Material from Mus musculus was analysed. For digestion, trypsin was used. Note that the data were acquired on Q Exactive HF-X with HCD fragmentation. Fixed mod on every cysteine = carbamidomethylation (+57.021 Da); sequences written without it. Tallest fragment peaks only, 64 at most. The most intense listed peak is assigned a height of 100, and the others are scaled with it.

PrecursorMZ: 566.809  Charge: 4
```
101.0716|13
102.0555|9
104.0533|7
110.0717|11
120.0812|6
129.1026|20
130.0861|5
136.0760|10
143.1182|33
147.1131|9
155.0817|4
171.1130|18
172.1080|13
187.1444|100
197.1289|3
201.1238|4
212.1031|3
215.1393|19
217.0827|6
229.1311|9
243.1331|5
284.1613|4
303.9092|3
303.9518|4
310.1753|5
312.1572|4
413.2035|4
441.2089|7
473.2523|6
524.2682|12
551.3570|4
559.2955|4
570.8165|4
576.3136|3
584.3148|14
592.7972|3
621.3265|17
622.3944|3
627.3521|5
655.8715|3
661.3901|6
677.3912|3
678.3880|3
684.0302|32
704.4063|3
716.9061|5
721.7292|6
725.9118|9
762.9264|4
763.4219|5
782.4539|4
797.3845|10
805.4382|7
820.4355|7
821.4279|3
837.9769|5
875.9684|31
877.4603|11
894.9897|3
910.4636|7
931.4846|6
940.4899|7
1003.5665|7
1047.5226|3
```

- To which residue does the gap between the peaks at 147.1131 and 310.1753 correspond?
  The gap comes to 163.0622. The residue that fits is tyrosine (Y), residue mass 163.0633.

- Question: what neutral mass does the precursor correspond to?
  Mass (neutral) 2263.207 Da, computed as (m/z − 1.00728) × 4.

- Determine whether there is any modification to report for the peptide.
  None.

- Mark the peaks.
  immonium Q = 101.0716, immonium E = 102.0555, immonium M = 104.0533, immonium H = 110.0717, y1-H2O = 129.1026, y1-NH3 = 130.0861, immonium Y = 136.0760, int. LG-CO = 143.1182, y1 = 147.1131, int. LG = 171.1130, a2 = 187.1444, b2-H2O = 197.1289, b2 = 215.1393, int. IE = 243.1331, y2 = 310.1753, y8++ = 524.2682, y14+++ = 584.3148, y9++ = 592.7972, y17+++ = 684.0302, int. PEKLVH = 704.4063, y18+++ = 721.7292, b13-NH3++ = 725.9118, y12++ = 762.9264, y12++ isotope = 763.4219, b14-NH3++ = 782.4539, y6 = 797.3845, y14++ = 875.9684, y7 = 910.4636, y15-H2O++ = 931.4846, y15++ = 940.4899, y8 = 1047.5226

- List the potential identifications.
  TLGIEPEKLVHHILQDMYK - very strong, 99%

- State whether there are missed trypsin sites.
  The sequence shows 1: after K8.

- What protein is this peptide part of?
  THUMP domain-containing protein 1 (Thumpd1, Q99J36), residues 132 to 150.